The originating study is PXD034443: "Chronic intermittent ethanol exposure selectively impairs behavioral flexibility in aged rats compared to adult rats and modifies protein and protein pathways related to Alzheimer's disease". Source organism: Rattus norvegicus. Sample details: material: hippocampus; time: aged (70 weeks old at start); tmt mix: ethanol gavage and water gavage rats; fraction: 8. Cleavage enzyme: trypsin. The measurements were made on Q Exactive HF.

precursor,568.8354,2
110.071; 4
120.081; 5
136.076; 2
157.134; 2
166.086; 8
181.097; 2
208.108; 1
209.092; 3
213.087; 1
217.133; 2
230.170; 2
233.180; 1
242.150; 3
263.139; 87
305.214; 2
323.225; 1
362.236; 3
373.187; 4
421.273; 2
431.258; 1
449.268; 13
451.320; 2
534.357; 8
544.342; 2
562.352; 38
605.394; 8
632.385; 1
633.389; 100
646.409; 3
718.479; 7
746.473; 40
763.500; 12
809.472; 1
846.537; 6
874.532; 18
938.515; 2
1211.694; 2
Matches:
  [TMTpro]-GSLALQPF - confident
PTMs: a TMTpro tag on the N-terminus; Elemental formula: C47[13C]7H86N10[15N]2O14; Precursor error: +0.0 ppm; Explained intensity: 89%; Bonds covered: 7 of 7; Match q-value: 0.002; Neutral mass: 1135.656 Da; Specificity: one end was not made by the enzyme
Marked peaks: 633.389 (b4) | 263.139 (y2) | 746.473 (b5) | 562.352 (b3) | 874.532 (b6) | 449.268 (b2) | 166.086 (y1) | 605.394 (a4) | 534.357 (a3) | 718.479 (a5) | 846.537 (a6) | 120.081 (imm. F) | 373.187 (y3-H2O) | 362.236 (b1) | 242.150 (int LQ) | 544.342 (b3-H2O) | 305.214 (intact tag) | 421.273 (a2) | 431.258 (b2-H2O)